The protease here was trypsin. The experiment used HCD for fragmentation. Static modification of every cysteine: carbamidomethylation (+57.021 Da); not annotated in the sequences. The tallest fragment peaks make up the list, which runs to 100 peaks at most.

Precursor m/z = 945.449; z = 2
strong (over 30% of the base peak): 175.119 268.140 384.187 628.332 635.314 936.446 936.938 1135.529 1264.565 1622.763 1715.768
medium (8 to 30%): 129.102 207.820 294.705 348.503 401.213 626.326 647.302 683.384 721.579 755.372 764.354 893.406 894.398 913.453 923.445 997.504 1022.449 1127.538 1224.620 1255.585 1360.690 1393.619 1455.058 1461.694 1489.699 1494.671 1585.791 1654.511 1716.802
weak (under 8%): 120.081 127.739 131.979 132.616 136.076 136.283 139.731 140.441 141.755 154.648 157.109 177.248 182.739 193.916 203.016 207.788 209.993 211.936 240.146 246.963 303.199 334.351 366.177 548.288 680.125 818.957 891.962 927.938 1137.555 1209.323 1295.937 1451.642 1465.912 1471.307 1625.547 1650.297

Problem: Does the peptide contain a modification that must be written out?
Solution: Modified: yes (cyclisation to pyroglutamate on the N-terminus).

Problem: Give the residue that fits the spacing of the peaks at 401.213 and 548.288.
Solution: The spacing comes out at 147.075. That corresponds to phenylalanine (F), residue mass 147.068.

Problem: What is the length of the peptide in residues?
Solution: Residues: 15.

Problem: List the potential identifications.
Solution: [Gln->pyro-Glu]-QRKTEELEEESFPER - almost certain

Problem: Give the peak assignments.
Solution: p-NH3++ 936.938, y1+ 175.119, p-H2O++ 936.446, y3-NH3+ 384.187, b14+ 1715.768, y5+ 635.314, y13+ 1622.763, b2+ 268.140, y10+ 1264.565, y9+ 1135.529, a12+ 1461.694, y6+ 764.354, y3+ 401.213, b10+ 1255.585, b12+ 1489.699, y7+ 893.406, b8+ 997.504, y8+ 1022.449, b5+ 626.326, y12+ 1494.671, y11+ 1393.619, b6+ 755.372, a2+ 240.146, y4+ 548.288, y1-H2O+ 157.109, F immonium 120.081